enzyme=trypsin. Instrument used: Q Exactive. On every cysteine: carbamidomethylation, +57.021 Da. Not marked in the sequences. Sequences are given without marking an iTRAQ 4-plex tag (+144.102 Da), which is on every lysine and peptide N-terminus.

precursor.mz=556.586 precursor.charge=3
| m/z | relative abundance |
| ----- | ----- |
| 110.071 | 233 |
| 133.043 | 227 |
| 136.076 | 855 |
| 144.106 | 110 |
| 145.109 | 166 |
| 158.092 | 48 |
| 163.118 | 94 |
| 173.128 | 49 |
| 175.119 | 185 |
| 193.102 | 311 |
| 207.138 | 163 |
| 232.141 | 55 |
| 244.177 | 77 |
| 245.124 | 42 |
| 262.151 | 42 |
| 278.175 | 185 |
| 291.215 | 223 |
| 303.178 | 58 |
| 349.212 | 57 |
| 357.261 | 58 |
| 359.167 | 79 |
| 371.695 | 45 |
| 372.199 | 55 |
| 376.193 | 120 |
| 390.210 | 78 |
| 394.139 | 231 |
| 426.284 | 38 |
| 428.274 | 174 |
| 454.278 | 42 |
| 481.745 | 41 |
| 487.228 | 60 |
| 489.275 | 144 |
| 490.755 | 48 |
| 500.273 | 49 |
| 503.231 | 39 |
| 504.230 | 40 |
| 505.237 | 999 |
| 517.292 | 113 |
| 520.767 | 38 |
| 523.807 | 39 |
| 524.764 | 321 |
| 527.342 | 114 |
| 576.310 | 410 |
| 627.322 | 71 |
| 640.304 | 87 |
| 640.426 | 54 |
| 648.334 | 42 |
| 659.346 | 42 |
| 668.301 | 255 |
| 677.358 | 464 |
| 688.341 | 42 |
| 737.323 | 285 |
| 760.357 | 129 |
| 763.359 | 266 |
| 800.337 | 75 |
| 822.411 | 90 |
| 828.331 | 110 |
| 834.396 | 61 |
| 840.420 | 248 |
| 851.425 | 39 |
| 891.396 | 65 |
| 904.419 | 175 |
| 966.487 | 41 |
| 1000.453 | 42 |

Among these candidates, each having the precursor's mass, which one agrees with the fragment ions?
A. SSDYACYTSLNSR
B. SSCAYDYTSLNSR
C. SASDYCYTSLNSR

Choice C (SASDYCYTSLNSR). b and y ions that find a matching peak: 11 for A, 9 for B and 14 for C.

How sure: firm
Peak annotations: {"133.043": "Imm-C(cam)", "136.076": "Imm-Y", "145.109": "whole tag", "158.092": "y1-NH3", "175.119": "y1", "232.141": "b1", "245.124": "y2-NH3", "262.151": "y2", "303.178": "b2", "359.167": "y3-NH3", "372.199": "b3-H2O", "376.193": "y3", "390.210": "b3", "487.228": "b4-H2O", "489.275": "y4", "505.237": "b4", "576.310": "y5", "640.304": "a5", "659.346": "y6-H2O", "668.301": "b5", "677.358": "y6", "800.337": "a6", "822.411": "y7-H2O", "828.331": "b6", "840.420": "y7", "1000.453": "y8"}